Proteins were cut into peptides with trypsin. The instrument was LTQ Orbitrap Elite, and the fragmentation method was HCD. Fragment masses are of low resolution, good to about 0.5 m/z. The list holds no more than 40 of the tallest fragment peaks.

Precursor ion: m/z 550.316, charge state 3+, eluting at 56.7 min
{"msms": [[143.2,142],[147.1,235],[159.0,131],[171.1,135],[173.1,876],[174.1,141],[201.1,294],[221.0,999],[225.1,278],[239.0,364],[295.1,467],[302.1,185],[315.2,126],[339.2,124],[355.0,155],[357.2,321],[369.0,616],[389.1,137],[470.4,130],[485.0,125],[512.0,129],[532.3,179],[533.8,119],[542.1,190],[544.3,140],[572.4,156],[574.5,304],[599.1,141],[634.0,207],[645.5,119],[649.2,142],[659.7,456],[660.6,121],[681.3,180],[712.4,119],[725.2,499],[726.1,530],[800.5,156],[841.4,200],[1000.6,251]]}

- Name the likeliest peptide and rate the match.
    SIMGIFSLDLSKPIK, probability 0.99

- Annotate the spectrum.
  {"y1": 147.1, "y3": 357.2, "y5": 572.4, "y7": 800.5, "y9": 1000.6, "y10 2+": 574.5, "y12 2+": 659.7, "y13 2+": 725.2, "b2": 201.1, "b4": 389.1, "b6": 649.2, "b7 2+": 369.0, "y3-H2O": 339.2, "a2": 173.1, "p-H2O 3+": 544.3}

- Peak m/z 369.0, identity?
  Ion: b7 2+. m/z: 369.0. Corresponds to the first 7 residues (SIMGIFS), charge 2+.

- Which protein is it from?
  HPrNtr domain-containing protein (Ccel_2245, B8I4T2, Ruminiclostridium cellulolyticum), residues 41 to 55.

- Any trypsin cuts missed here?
  Zero.

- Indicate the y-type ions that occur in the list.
  y1, y3, y5, y7, y9, y10, y12 and y13.